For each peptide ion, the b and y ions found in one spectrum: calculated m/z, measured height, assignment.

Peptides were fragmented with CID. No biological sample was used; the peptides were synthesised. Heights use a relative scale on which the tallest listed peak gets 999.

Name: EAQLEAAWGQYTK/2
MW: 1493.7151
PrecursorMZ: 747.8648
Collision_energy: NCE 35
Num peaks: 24
248.160 21 y2
329.146 2 b3
391.695 1 y6(2+)
411.224 1 y3
427.214 3 y7(2+)
442.230 3 b4
462.732 1 y8(2+)
527.254 1 y9(2+)
539.282 1 y4
571.272 6 b5
596.304 999 y5
647.825 6 y11(2+)
683.344 36 y12(2+)
713.346 32 b7
782.383 44 y6
853.420 2 y7
899.426 456 b8
924.457 4 y8
956.447 7 b9
1053.500 1 y9
1166.584 7 y10
1247.569 56 b11
1294.643 3 y11
1348.617 37 b12

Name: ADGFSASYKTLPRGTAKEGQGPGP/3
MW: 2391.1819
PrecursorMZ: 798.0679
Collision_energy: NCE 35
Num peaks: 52
244.093 16 b3
270.145 35 y3
327.166 46 y4
385.196 5 y8(2+)
391.161 18 b4
420.714 3 y9(2+)
455.225 7 y5
464.214 4 b9(2+)
471.238 6 y10(2+)
478.193 12 b5
512.246 22 y6
549.230 11 b6
571.280 12 b11(2+)
577.799 6 y12(2+)
626.326 114 y13(2+)
636.262 13 b7
641.289 16 y7
682.868 148 y14(2+)
697.857 64 b13(2+)
726.367 52 b14(2+)
733.392 283 y15(2+)
769.384 51 y8
776.891 67 b15(2+)
812.410 18 b16(2+)
840.421 8 y9
876.457 51 b17(2+)
878.971 318 y17(2+)
922.487 713 y18(2+)
927.421 23 b9
940.979 79 b18(2+)
941.469 44 y10
958.005 491 y19(2+)
969.489 66 b19(2+)
998.490 64 y11
1001.521 999 y20(2+)
1028.468 41 b10
1033.519 143 b20(2+)
1062.029 217 b21(2+)
1075.055 75 y21(2+)
1103.566 121 y22(2+)
1110.556 8 b22(2+)
1139.067 135 b23(2+)
1141.552 28 b11
1154.591 4 y12
1161.080 8 y23(2+)
1238.605 1 b12
1251.644 34 y13
1364.728 5 y14
1394.706 5 b13
1451.728 1 b14
1465.776 12 y15
1623.812 1 b16

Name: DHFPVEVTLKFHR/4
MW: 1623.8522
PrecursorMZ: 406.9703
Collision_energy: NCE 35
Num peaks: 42
127.050 2 b2(2+)
175.119 25 y1
196.452 1 y4(3+)
230.127 3 y3(2+)
234.147 1 y5(3+)
249.111 16 b4(2+)
253.093 18 b2
267.829 21 y6(3+)
294.174 41 y4(2+)
298.645 62 b5(2+)
300.852 167 y7(3+)
312.178 11 y2
343.866 64 y8(3+)
350.716 68 y5(2+)
363.166 136 b6(2+)
376.889 7 y9(3+)
389.545 33 b10(3+)
400.162 45 b3
401.240 135 y6(2+)
412.701 10 b7(2+)
438.568 2 b11(3+)
450.774 443 y7(2+)
458.263 44 y11(3+)
459.246 51 y3
463.224 26 b8(2+)
484.254 16 b12(3+)
497.214 240 b4
503.949 8 y12(3+)
515.296 999 y8(2+)
564.830 25 y9(2+)
587.341 37 y4
596.283 159 b5
613.356 2 y10(2+)
657.348 1 b11(2+)
686.890 1 y11(2+)
700.425 5 y5
725.325 95 b6
755.420 1 y12(2+)
801.473 1 y6
824.394 6 b7
925.441 1 b8
1038.526 1 b9

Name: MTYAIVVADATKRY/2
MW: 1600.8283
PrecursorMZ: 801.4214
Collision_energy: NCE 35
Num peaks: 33
233.095 5 b2
338.182 52 y2
396.159 66 b3
412.717 5 y7(2+)
462.251 17 y8(2+)
466.277 48 y3
467.196 218 b4
511.785 44 y9(2+)
567.325 96 y4
568.327 52 y10(2+)
580.280 119 b5
603.846 96 y11(2+)
632.834 23 b12(2+)
638.362 433 y5
679.348 133 b6
685.377 271 y12(2+)
710.884 316 b13(2+)
735.901 89 y13(2+)
753.389 350 y6
778.417 93 b7
824.426 566 y7
849.454 31 b8
923.495 794 y8
964.481 55 b9
1022.563 999 y9
1035.518 18 b10
1135.647 308 y10
1136.566 124 b11
1206.684 107 y11
1264.661 7 b12
1369.747 37 y12
1420.762 7 b13
1470.795 7 y13

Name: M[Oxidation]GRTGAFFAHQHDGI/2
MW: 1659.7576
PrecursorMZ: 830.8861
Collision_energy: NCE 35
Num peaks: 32
361.165 19 b3
389.186 6 y7(2+)
441.209 200 y4
462.213 12 b4
462.720 1 y8(2+)
478.226 5 b9(2+)
519.234 12 b5
546.756 27 b10(2+)
569.268 46 y5
590.271 41 b6
600.283 8 y11(2+)
610.785 146 b11(2+)
650.807 4 y12(2+)
679.315 227 b12(2+)
706.327 162 y6
728.858 51 y13(2+)
736.828 999 b13(2+)
737.340 999 b7
757.368 32 y14(2+)
765.339 163 b14(2+)
777.364 119 y7
884.408 87 b8
924.432 68 y8
955.445 185 b9
1071.501 42 y9
1092.504 260 b10
1142.538 8 y10
1199.559 29 y11
1220.563 272 b11
1300.607 27 y12
1357.622 2 b12
1456.708 5 y13